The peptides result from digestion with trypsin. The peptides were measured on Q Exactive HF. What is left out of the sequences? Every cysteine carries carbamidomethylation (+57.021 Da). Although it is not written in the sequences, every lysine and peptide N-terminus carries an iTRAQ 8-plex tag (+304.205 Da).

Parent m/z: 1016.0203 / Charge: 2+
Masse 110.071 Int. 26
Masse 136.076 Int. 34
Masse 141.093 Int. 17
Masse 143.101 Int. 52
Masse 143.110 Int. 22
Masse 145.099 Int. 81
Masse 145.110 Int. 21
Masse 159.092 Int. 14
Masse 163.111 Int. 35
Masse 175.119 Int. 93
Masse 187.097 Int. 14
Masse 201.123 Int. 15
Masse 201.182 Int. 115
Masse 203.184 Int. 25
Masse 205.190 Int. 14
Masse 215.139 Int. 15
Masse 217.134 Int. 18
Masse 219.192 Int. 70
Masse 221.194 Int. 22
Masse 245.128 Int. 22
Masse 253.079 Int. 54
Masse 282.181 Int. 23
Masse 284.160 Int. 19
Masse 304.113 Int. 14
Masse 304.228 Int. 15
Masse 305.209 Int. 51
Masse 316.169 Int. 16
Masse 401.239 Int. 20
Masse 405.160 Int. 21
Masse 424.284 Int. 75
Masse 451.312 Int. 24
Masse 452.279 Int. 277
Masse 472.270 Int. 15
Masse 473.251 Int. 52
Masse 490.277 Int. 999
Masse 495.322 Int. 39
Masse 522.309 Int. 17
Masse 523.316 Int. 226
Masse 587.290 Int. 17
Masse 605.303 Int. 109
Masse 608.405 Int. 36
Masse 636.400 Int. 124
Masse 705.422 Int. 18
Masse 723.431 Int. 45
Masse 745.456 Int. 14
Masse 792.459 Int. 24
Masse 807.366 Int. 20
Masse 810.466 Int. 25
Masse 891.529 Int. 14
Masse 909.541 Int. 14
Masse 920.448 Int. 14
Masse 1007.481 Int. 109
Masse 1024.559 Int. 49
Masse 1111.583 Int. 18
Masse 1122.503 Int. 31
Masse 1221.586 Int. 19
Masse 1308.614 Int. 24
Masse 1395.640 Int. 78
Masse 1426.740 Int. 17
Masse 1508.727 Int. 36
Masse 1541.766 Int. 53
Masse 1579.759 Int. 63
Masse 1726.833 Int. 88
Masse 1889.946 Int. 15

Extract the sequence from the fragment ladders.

Precursor m/z = 1016.0203, charge = 2+, neutral mass = 2030.026 Da.

y ladder (C-terminus first), start = water + proton (19.018):
y1 175.119: +156.101 = R
y(n) 490.277: +315.158 = an unread stretch
y(n) 605.303: +115.026 = D
y(n) 807.366: +202.063 = a gap that may be A + M, or D + S (this step gives no order)
y(n) 920.448: +113.082 = L/I
y(n) 1007.481: +87.033 = S
y(n) 1122.503: +115.022 = D
y(n) 1221.586: +99.083 = V
y(n) 1308.614: +87.028 = S
y(n) 1395.640: +87.026 = S
y(n) 1508.727: +113.087 = L/I
y(n) 1579.759: +71.032 = A
From the final y ion to the full peptide (MH+): 451.27 = F with the terminal +304.21

Stepping through the b ions from the N-terminus, beginning from a proton (1.007):
b1 452.279: +451.272 = F with the terminal +304.21
b2 523.316: +71.037 = A
b3 636.400: +113.084 = L/I
b4 723.431: +87.031 = S
b5 810.466: +87.035 = S
b6 909.541: +99.075 = V
b7 1024.559: +115.018 = D
b8 1111.583: +87.024 = S
b(n) 1426.740: +315.157 = an unread stretch
b(n) 1541.766: +115.026 = D

Result: FALSSVDSL[202.063]D[315.158]R, incomplete where a mass is shown. Read L as L or I.

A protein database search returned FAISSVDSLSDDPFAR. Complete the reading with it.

The gap of 202.063 is SD, calculated 202.059.
The gap of 315.158 is PFA, calculated 315.158.
Calculated mass 2030.026 Da; observed 2030.026 Da.

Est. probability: 99%
Peak labels: 175.12: y1; 201.12: int. IS; 217.13: int. PF-CO; 245.13: int. PF; 424.28: a1; 452.28: b1; 473.25: y4-NH3; 490.28: y4; 495.32: a2; 523.32: b2; 587.29: y5-H2O; 605.30: y5; 608.41: a3; 636.40: b3; 705.42: b4-H2O; 723.43: b4; 792.46: b5-H2O; 807.37: y7; 810.47: b5; 891.53: b6-H2O; 909.54: b6; 920.45: y8; 1007.48: y9; 1024.56: b7; 1111.58: b8; 1122.50: y10; 1221.59: y11; 1308.61: y12; 1395.64: y13; 1426.74: b11; 1508.73: y14; 1541.77: b12; 1579.76: y15